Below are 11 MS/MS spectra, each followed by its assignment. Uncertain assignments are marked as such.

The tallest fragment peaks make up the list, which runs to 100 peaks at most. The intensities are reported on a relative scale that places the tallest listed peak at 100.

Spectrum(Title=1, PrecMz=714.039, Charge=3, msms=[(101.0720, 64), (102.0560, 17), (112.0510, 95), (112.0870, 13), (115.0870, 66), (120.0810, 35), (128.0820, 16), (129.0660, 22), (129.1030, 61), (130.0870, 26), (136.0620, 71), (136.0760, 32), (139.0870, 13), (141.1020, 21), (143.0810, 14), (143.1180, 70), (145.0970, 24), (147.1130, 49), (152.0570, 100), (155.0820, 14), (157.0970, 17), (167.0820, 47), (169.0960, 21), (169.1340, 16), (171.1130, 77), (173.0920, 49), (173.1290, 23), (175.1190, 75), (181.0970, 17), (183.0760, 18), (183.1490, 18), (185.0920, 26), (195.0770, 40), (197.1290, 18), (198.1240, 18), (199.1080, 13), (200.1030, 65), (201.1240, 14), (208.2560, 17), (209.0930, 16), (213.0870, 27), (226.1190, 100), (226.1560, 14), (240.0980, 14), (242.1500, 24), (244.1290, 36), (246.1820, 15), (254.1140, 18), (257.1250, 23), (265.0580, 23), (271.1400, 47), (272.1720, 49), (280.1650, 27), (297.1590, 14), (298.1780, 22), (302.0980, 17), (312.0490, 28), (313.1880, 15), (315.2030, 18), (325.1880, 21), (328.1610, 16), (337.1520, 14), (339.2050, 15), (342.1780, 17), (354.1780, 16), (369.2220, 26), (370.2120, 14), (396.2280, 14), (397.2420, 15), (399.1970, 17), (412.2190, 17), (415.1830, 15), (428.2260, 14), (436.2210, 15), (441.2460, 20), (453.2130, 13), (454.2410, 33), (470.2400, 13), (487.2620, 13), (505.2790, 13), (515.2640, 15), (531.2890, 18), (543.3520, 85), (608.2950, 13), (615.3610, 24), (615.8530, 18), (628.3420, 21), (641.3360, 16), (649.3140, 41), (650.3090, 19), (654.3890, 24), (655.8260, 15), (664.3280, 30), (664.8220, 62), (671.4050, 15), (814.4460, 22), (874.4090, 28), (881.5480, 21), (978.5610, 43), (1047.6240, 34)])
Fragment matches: none made
Plausible peptides: no peptide assigned
Observed mass: 2139.095 Da

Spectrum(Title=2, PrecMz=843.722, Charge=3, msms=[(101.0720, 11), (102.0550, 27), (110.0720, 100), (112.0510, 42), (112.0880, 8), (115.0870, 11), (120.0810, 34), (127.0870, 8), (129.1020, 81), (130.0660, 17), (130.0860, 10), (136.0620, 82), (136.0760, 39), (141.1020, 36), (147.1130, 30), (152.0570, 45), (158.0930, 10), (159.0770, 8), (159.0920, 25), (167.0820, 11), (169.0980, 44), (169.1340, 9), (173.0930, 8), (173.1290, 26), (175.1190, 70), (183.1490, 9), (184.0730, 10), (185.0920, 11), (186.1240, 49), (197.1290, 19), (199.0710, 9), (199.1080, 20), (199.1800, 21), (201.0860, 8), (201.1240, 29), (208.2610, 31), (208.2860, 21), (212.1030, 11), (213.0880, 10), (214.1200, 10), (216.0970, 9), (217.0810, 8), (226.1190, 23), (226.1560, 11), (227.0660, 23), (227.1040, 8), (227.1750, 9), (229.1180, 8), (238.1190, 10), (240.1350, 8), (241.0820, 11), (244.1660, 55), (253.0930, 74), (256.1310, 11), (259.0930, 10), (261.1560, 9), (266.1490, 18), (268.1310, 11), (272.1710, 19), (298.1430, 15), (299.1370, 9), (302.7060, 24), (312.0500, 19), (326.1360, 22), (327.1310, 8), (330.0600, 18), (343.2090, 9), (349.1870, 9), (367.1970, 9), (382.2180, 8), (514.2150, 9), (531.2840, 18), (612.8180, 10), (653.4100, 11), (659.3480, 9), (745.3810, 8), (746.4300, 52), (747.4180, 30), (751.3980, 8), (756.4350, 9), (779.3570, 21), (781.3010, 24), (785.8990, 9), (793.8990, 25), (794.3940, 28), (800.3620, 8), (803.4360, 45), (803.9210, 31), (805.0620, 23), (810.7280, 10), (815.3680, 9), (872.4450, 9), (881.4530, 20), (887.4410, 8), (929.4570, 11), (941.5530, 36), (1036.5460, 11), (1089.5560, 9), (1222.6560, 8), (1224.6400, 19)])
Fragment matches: none made
Plausible peptides: not identified
Observed mass: 2528.144 Da

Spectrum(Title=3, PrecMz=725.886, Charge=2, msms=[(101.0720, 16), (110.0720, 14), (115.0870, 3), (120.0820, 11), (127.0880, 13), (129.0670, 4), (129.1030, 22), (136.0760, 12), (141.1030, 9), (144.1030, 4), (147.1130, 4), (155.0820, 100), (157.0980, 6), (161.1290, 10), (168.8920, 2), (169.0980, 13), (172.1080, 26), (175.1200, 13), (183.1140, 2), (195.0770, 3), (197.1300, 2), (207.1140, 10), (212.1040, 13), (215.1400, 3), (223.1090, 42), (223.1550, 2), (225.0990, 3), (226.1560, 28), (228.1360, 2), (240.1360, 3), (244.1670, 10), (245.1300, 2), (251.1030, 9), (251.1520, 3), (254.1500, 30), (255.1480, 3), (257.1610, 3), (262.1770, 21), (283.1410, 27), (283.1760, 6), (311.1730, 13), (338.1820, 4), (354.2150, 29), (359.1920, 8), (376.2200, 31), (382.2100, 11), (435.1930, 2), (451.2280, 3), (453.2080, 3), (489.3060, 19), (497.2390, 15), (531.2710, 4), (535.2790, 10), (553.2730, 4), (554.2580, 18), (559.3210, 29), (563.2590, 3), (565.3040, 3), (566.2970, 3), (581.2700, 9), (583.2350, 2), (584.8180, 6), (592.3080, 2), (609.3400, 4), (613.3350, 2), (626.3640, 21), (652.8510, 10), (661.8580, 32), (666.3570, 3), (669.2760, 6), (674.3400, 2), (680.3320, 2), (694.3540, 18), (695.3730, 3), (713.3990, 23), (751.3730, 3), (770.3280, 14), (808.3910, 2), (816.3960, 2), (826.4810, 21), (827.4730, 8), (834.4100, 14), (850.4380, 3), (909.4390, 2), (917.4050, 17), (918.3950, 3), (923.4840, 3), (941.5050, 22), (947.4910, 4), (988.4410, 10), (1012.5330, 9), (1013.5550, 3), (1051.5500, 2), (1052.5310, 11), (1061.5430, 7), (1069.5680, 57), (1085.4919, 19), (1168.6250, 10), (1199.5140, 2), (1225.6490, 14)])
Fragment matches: none made
Plausible peptides: unknown
Observed mass: 1449.757 Da

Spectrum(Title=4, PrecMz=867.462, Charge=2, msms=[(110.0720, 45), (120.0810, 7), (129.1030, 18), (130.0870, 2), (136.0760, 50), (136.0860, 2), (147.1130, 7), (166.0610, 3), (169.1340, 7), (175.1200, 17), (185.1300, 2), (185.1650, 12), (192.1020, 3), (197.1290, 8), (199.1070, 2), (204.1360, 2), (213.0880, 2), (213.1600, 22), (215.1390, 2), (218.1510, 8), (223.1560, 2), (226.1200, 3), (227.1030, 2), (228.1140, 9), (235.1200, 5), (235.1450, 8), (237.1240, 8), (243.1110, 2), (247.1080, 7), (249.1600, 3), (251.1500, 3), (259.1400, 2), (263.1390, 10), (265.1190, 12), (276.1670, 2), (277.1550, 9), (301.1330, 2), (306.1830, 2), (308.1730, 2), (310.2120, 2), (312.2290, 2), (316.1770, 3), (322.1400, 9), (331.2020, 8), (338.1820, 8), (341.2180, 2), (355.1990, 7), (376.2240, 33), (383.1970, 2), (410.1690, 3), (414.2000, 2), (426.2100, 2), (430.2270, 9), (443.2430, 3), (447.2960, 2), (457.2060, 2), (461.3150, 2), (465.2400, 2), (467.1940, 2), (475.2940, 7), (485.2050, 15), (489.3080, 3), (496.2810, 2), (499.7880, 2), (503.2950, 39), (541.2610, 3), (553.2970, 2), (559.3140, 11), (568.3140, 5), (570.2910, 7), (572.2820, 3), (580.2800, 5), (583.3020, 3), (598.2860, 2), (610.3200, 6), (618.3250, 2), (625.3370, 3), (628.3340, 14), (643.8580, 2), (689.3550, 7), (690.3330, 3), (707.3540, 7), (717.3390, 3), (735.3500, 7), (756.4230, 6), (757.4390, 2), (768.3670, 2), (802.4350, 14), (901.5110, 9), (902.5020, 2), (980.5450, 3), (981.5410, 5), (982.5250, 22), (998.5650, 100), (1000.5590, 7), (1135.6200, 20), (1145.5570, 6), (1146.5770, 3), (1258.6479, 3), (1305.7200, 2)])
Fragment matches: 110.0720 [immonium H] | 136.0760 [immonium Y] | 169.1340 [int. PV-28] | 175.1200 [y1] | 185.1300 [int. LA] | 185.1650 [int. VL-28] | 197.1290 [int. PV] | 213.1600 [int. VL] | 215.1390 [int. IT] | 223.1560 [int. IH-28] | 235.1200 [int. HP] | 237.1240 [a2] | 247.1080 [b2-18] | 251.1500 [int. IH] | 259.1400 [y2-17] | 265.1190 [b2] | 276.1670 [y2] | 308.1730 [int. GIH] | 310.2120 [int. PVL] | 322.1400 [int. TYG] | 410.1690 [b3-18] | 414.2000 [int. LADN] | 457.2060 [a4] | 467.1940 [b4-18] | 485.2050 [b4] | 496.2810 [int. PVLAD] | 499.7880 [y9^2] | 503.2950 [y4] | 559.3140 [y10-18^2] | 568.3140 [y10^2] | 570.2910 [a5] | 580.2800 [b5-18] | 598.2860 [b5] | 610.3200 [int. PVLADN] | 618.3250 [y5] | 689.3550 [y6] | 707.3540 [a6] | 717.3390 [b6-18] | 735.3500 [b6] | 802.4350 [y7] | 901.5110 [y8] | 980.5450 [y9-18] | 981.5410 [y9-17] | 998.5650 [y9] | 1135.6200 [y10] | 1305.7200 [y12]
Plausible peptides: {"YTYGIHPVLADNITR selected as M+1": 0.99}
Calculated mass: 1731.8944 Da | Taxon: Neurospora crassa | Observed mass: 1732.909 Da (M+1 peak)

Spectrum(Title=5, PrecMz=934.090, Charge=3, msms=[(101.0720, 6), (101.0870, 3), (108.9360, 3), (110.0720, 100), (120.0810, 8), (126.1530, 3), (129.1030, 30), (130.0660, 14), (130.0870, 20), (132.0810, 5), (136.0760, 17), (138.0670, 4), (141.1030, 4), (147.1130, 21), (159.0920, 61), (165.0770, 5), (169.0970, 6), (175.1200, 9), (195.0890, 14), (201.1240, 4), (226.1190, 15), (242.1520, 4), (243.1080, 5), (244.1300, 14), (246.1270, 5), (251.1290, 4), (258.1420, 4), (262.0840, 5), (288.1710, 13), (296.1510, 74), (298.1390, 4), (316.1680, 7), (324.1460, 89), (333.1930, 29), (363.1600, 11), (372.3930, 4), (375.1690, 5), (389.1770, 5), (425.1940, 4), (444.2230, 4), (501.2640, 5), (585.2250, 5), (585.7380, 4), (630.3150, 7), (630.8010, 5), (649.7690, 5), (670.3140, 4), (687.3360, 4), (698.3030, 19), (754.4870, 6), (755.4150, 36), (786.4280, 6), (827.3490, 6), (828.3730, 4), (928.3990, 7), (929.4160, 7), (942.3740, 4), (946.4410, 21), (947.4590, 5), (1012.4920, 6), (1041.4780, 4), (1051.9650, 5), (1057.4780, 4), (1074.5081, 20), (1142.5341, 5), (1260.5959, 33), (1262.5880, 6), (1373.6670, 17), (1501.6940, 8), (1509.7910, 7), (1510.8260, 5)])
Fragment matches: 101.0720 [immonium Q] | 110.0720 [immonium H] | 129.1030 [y1-18] | 130.0870 [y1-17] | 141.1030 [int. PA-28] | 147.1130 [y1] | 159.0920 [immonium W] | 169.0970 [int. PA] | 242.1520 [int. QL] | 243.1080 [int. NQ] | 262.0840 [int. TC[Carbamidomethyl]] | 296.1510 [a2] | 298.1390 [int. PAE] | 316.1680 [y2-17] | 324.1460 [b2] | 333.1930 [y2] | 375.1690 [int. TC[Carbamidomethyl]L] | 425.1940 [b3] | 444.2230 [y3-18] | 585.2250 [b4] | 585.7380 [b9^2] | 630.3150 [y5] | 630.8010 [y9^2] | 649.7690 [b10^2] | 670.3140 [a5] | 687.3360 [y10^2] | 698.3030 [b5] | 786.4280 [y6] | 827.3490 [b6] | 929.4160 [y7-17] | 942.3740 [b7] | 946.4410 [y7] | 1057.4780 [y8-17] | 1074.5081 [y8] | 1260.5959 [y9] | 1373.6670 [y10]
Plausible peptides: {"HWTC[Carbamidomethyl]LEDNNQQLWQC[Carbamidomethyl]RPAEWK selected as M+1": 0.90, "HWTC[Carbamidomethyl]LEDNNQQ[Deamidated]LWQC[Carbamidomethyl]RPAEWK": 0.05}
Either deamidation, or the instrument picked a heavier isotope.
Calculated mass: 2798.2442 Da | Taxon: Neurospora crassa | Observed mass: 2799.248 Da (M+1 peak)

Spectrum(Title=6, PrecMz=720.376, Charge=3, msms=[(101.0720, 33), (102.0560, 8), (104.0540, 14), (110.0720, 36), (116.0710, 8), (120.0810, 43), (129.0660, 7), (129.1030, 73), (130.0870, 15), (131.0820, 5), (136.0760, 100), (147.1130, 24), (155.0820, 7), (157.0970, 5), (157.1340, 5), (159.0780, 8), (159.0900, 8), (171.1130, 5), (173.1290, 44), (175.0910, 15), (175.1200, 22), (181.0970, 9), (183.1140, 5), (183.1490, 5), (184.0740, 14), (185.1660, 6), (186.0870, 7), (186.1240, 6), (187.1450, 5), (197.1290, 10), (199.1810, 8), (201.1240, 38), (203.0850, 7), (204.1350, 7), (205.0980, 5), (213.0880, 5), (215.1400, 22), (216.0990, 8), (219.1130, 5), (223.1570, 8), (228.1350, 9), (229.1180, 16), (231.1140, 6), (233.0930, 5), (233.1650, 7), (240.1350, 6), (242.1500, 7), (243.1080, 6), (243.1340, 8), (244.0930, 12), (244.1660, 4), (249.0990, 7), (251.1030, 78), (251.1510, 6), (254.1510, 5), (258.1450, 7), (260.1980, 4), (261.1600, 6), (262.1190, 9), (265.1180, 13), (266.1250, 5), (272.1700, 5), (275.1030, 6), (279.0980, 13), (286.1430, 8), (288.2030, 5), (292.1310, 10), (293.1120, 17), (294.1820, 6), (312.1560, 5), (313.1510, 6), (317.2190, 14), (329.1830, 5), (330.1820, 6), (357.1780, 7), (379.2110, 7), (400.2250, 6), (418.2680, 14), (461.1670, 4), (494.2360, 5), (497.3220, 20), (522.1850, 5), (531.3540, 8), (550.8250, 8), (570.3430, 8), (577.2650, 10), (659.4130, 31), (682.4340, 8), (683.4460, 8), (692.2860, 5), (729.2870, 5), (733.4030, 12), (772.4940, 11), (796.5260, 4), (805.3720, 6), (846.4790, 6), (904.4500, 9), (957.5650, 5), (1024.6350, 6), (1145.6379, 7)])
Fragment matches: 101.0720 [immonium Q] | 110.0720 [immonium H] | 129.1030 [y1-18] | 130.0870 [y1-17] | 136.0760 [immonium Y] | 147.1130 [y1] | 201.1240 [y4-17^2] | 242.1500 [int. IGA] | 251.1030 [a2] | 260.1980 [y2] | 279.0980 [b2] | 317.2190 [y3] | 357.1780 [int. QDI] | 379.2110 [int. IQH] | 418.2680 [y4] | 494.2360 [int. DIQH] | 522.1850 [b4] | 531.3540 [y5] | 659.4130 [y7] | 772.4940 [y8] | 957.5650 [y10] | 1145.6379 [y12]
Plausible peptides: {"DYQDIQHLSTGQIGALTGLK selected as M+1": 0.95}
Calculated mass: 2157.1066 Da | Taxon: Neurospora crassa | Observed mass: 2158.106 Da (M+1 peak)

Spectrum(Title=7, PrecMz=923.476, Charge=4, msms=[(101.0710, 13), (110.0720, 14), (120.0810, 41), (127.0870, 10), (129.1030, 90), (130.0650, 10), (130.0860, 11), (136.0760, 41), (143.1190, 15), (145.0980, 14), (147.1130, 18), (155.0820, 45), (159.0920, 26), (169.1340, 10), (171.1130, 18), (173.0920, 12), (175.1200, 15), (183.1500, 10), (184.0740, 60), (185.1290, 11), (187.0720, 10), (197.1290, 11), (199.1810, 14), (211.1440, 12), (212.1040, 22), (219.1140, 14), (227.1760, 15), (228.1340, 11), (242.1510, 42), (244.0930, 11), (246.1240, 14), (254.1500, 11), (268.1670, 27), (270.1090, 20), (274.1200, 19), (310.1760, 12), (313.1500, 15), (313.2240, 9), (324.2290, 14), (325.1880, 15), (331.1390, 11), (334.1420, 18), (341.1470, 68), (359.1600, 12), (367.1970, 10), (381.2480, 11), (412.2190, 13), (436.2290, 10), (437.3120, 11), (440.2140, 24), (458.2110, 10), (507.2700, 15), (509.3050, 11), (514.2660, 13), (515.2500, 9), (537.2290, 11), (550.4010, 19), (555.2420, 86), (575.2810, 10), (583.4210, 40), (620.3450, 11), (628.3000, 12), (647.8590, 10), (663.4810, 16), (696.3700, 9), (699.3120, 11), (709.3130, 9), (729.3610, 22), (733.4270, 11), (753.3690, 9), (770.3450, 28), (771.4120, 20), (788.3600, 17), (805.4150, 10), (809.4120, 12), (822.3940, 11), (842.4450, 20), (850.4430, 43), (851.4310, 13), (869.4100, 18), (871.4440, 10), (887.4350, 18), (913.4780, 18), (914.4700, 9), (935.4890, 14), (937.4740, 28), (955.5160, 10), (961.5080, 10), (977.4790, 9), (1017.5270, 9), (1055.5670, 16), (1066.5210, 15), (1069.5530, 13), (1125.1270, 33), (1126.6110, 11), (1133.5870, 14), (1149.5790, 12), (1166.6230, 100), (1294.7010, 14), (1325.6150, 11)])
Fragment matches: 101.0710 [immonium Q] | 120.0810 [immonium F] | 129.1030 [y1-18] | 130.0860 [y1-17] | 136.0760 [immonium Y] | 147.1130 [y1] | 159.0920 [immonium W] | 212.1040 [int. PGG] | 228.1340 [int. GVA] | 242.1510 [int. AAV] | 244.0930 [int. GGE] | 246.1240 [a2] | 254.1500 [int. VPG] | 268.1670 [int. AVP] | 270.1090 [int. DPG] | 274.1200 [b2] | 310.1760 [y2] | 313.2240 [int. ALK] | 325.1880 [int. AVPG] | 331.1390 [b3] | 334.1420 [int. FDA] | 341.1470 [int. PGGE] | 367.1970 [y3] | 381.2480 [int. PGLL] | 440.2140 [int. PGGEV] | 509.3050 [int. PGLLQ] | 514.2660 [y4] | 555.2420 [int. PGGEVD] | 628.3000 [y5] | 647.8590 [y12^2] | 699.3120 [b7-18] | 729.3610 [y6] | 770.3450 [b8-18] | 788.3600 [b8] | 842.4450 [y7] | 869.4100 [b9-18] | 887.4350 [b9] | 913.4780 [y8] | 1069.5530 [y10] | 1125.1270 [y21^2] | 1149.5790 [y11-17] | 1166.6230 [y11] | 1294.7010 [y12]
Plausible peptides: {"SWGVDTAAVPGGEVDPGLLQFDALKPGVAITNFGYK selected as M+1": 0.85, "SWGVDTAAVPGGEVDPGLLQ[Deamidated]FDALKPGVAITNFGYK": 0.05}
Either deamidation, or the instrument picked a heavier isotope.
Calculated mass: 3688.8777 Da | Taxon: Neurospora crassa | Observed mass: 3689.875 Da (M+1 peak)

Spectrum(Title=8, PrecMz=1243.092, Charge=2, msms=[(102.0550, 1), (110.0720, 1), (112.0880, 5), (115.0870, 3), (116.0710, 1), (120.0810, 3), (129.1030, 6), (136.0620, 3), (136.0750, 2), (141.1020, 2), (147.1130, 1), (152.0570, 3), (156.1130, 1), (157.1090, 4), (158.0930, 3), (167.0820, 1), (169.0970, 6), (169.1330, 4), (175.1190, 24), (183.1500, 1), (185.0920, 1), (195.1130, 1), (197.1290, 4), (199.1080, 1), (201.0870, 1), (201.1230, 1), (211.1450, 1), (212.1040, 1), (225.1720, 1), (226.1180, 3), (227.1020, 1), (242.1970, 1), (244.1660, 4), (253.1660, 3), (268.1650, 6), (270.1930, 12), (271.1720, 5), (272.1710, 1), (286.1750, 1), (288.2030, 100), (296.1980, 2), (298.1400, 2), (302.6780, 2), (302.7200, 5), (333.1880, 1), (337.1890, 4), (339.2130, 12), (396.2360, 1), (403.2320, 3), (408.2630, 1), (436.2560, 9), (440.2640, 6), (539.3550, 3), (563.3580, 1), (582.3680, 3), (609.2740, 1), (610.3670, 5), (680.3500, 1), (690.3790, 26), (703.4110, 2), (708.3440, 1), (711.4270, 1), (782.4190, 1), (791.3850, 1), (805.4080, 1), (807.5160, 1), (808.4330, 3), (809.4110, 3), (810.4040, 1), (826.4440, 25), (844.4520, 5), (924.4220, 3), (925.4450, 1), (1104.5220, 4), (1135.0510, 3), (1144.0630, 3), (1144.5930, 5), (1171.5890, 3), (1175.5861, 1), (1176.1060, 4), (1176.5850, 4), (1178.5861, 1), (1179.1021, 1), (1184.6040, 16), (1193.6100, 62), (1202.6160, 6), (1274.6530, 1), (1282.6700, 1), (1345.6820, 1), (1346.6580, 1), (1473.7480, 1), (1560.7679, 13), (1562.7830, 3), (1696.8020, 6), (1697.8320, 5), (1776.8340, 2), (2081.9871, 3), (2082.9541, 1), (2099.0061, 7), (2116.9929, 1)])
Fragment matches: 112.0880 [immonium R-17] | 157.1090 [y1-18] | 158.0930 [y1-17] | 175.1190 [y1] | 201.1230 [int. VT] | 242.1970 [a2] | 253.1660 [b2-17] | 270.1930 [b2] | 271.1720 [y2-17] | 288.2030 [y2] | 339.2130 [b3-98] | 403.2320 [y3] | 440.2640 [b4-98] | 609.2740 [b5] | 610.3670 [b6-98] | 680.3500 [a6] | 690.3790 [y6] | 708.3440 [b6] | 711.4270 [b7-98] | 791.3850 [b7-18] | 805.4080 [y7] | 826.4440 [b8-98] | 924.4220 [b8] | 1104.5220 [y10] | 1193.6100 [precursor-98^2] | 1274.6530 [y12] | 1282.6700 [b14-98] | 1345.6820 [y13] | 1473.7480 [y15] | 1560.7679 [y16] | 1696.8020 [b18-98] | 1776.8340 [y18] | 2081.9871 [b21] | 2099.0061 [b22-98] | 2116.9929 [y22-98]
Plausible peptides: {"RLS[Phospho]TAVTDSGAAAVGNQDSLSDIR selected as M+1": 0.90, "RLST[Phospho]AVTDSGAAAVGNQDSLSDIR selected as M+1": 0.05}
These differ only in where the modification sits.
Calculated mass: 2483.1653 Da | Taxon: Neurospora crassa | Observed mass: 2484.169 Da (M+1 peak)

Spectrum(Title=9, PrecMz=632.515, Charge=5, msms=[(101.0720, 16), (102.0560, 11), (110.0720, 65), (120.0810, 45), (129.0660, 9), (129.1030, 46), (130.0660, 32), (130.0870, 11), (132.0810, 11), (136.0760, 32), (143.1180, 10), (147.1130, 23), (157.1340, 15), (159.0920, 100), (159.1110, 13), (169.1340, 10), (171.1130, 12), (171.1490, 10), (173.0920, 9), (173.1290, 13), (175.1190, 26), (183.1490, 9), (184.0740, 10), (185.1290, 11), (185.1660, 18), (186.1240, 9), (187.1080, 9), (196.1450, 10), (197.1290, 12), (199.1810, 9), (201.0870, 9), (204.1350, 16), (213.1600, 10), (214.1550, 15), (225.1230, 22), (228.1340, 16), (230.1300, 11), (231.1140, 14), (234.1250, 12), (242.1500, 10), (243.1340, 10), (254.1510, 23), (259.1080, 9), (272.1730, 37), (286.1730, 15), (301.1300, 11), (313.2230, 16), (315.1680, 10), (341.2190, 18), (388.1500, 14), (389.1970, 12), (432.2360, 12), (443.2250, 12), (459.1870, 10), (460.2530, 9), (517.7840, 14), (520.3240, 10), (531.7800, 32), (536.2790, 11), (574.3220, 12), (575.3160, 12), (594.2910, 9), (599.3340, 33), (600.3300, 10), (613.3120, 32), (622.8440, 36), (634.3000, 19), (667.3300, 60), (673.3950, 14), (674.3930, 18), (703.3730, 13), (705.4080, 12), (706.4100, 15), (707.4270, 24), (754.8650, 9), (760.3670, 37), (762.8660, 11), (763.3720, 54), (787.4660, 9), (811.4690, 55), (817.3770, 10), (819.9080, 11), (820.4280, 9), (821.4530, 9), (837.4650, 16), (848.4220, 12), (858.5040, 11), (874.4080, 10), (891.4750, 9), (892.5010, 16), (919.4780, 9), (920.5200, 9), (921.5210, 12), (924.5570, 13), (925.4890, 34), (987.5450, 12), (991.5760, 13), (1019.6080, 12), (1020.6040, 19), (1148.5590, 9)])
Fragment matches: 101.0720 [immonium Q] | 110.0720 [immonium H] | 120.0810 [immonium F] | 129.1030 [y1-18] | 130.0870 [y1-17] | 136.0760 [immonium Y] | 147.1130 [y1] | 159.0920 [immonium W] | 186.1240 [y2-18] | 187.1080 [y2-17] | 204.1350 [y2] | 315.1680 [y3-17] | 389.1970 [b3] | 443.2250 [y4-17] | 460.2530 [y4] | 531.7800 [b9^2] | 536.2790 [y9^2] | 599.3340 [b5] | 613.3120 [b10^2] | 667.3300 [y11^2] | 703.3730 [y6] | 754.8650 [b12-17^2] | 760.3670 [y12^2] | 763.3720 [b12^2] | 819.9080 [b13^2] | 925.4890 [b8]
Plausible peptides: {"TMRPLPTQHYWNIWFDRPDKDQQGK selected as M+1": 0.99}
Calculated mass: 3156.5352 Da | Taxon: Neurospora crassa | Observed mass: 3157.539 Da (M+1 peak)

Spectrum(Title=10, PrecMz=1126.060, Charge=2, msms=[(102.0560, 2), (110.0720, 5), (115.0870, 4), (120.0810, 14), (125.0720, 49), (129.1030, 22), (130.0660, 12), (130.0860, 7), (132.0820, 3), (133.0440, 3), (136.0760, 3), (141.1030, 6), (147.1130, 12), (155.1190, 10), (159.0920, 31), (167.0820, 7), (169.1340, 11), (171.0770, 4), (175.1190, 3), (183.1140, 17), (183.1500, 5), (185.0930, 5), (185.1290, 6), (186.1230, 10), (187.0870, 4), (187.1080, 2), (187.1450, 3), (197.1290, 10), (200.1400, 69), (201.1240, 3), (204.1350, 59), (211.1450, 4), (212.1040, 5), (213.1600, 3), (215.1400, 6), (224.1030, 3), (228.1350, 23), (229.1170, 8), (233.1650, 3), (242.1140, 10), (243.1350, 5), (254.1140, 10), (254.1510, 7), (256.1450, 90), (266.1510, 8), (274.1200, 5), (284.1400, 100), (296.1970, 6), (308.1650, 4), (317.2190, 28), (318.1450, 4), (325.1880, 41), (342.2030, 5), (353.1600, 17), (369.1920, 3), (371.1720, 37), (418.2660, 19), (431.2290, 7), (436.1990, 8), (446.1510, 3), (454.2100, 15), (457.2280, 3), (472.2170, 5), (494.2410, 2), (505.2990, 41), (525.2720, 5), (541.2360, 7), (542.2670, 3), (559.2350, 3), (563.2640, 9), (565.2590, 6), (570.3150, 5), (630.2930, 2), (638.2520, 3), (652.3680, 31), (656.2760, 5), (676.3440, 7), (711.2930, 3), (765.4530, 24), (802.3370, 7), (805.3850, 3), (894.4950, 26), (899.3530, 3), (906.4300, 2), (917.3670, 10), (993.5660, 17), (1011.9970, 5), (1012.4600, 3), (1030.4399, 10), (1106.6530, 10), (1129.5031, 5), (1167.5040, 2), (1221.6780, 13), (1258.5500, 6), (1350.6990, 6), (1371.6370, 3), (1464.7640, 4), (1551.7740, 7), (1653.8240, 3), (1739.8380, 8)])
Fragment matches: 102.0560 [immonium E] | 120.0810 [immonium F] | 129.1030 [y1-18] | 130.0860 [y1-17] | 147.1130 [y1] | 159.0920 [immonium W] | 183.1500 [int. LP-28] | 186.1230 [y2-18] | 187.1080 [y2-17] | 187.1450 [int. TI-28] | 197.1290 [int. TI-18] | 200.1400 [a2] | 201.1240 [int. DL-28] | 204.1350 [y2] | 211.1450 [int. LP] | 213.1600 [int. LV] | 215.1400 [int. TI] | 228.1350 [b2] | 229.1170 [int. DL] | 243.1350 [int. EL] | 256.1450 [int. PW-28] | 274.1200 [int. WS] | 284.1400 [int. PW] | 308.1650 [b3-17] | 317.2190 [y3] | 325.1880 [b3] | 342.2030 [int. LVE] | 353.1600 [int. PWS-18] | 371.1720 [int. PWS] | 418.2660 [y4] | 457.2280 [int. EDLV] | 472.2170 [int. PWST] | 494.2410 [b4-17] | 505.2990 [y5] | 652.3680 [y6] | 765.4530 [y7] | 894.4950 [y8] | 993.5660 [y9] | 1106.6530 [y10] | 1221.6780 [y11] | 1258.5500 [b11] | 1653.8240 [y15]
Plausible peptides: {"NLPWSTSN[Deamidated]EDLVELFSTIGK": 0.20, "N[Deamidated]LPWSTSNEDLVELFSTIGK": 0.20, "NLPWSTSNEDLVELFSTIGK selected as M+1": 0.10}
Observed mass: 2250.105 Da

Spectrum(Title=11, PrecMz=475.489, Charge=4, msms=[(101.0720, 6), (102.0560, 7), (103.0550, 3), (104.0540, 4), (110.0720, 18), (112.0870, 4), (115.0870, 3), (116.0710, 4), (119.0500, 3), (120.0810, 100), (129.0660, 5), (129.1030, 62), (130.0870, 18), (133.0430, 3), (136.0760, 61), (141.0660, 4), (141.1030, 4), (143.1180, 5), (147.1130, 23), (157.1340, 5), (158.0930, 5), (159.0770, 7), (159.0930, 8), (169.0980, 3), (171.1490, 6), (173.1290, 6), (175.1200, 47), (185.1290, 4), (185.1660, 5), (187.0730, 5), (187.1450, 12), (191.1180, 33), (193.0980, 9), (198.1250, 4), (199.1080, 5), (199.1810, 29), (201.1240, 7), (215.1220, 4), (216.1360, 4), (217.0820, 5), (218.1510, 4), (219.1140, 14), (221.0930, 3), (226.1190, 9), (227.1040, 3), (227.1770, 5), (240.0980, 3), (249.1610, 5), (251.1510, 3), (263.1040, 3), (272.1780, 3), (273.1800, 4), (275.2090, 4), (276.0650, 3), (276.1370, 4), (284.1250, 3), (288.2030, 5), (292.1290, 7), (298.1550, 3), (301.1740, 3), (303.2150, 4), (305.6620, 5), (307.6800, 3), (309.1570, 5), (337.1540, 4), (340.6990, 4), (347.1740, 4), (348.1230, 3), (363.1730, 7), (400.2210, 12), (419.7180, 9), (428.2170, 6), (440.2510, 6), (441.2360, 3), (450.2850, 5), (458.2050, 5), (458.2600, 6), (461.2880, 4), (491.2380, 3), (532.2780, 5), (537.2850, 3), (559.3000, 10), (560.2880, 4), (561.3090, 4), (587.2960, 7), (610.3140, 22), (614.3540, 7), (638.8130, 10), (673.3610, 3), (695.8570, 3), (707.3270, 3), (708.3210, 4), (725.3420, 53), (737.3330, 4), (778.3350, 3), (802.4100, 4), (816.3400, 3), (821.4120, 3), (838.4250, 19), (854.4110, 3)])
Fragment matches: 102.0560 [immonium E] | 120.0810 [immonium F] | 129.1030 [y1-18] | 130.0870 [y1-17] | 136.0760 [immonium Y] | 147.1130 [y1] | 159.0930 [immonium W] | 191.1180 [a2] | 219.1140 [b2] | 275.2090 [y2] | 276.1370 [int. FAG] | 292.1290 [int. AGY] | 347.1740 [b4] | 461.2880 [y3] | 638.8130 [y10^2]
Plausible peptides: {"AFAGYLGEENKEEWKK": 0.80}
Observed mass: 1897.927 Da

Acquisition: Material from Neurospora crassa was analysed. Digest: trypsin. What were the spectra measured on? Q Exactive.